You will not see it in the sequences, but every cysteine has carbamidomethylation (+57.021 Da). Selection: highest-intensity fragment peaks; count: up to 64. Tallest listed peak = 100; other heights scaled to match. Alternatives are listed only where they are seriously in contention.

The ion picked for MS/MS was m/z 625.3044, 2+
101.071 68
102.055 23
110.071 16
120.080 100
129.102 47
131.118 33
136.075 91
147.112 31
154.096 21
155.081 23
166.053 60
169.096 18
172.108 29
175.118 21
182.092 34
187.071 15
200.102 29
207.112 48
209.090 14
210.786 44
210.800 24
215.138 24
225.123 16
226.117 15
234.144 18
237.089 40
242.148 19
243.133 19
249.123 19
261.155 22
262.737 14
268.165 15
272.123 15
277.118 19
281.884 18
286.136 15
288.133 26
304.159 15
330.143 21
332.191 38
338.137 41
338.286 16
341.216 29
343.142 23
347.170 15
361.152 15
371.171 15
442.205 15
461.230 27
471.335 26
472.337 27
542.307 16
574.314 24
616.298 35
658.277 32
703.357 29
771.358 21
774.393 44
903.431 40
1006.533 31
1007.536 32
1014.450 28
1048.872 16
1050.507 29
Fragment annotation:
ion	m/z
a1+	101.07
immonium E	102.06
immonium F	120.08
y1-H2O+	129.10
y1+	147.11
a2+	172.11
b2-H2O+	182.09
b2+	200.10
y2+	261.16
b3-NH3+	330.14
y3+	332.19
b3+	347.17
y4+	461.23
y5+	574.31
parent-H2O++	616.30
b6-H2O+	658.28
y6+	703.36
b7-H2O+	771.36
y7+	774.39
y8+	903.43
y9+	1050.51
Likeliest peptide: QAFEAEIEANK (high)
PTMs: none | Share of listed intensity explained: 41% | Backbone bonds with an ion: 9 of 10 | Source protein: Spectrin alpha chain, non-erythrocytic 1-like (LOC116308157, A0A6P8J9G7) | Location: 1539-1549 | Observed mass: 1248.594 Da | Termini: one end was not made by the enzyme | Order taken from the database: Q1-A2

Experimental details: organism=Actinia fragacea. Protein digestion was performed with trypsin. For these measurements the instrument was Q Exactive HF.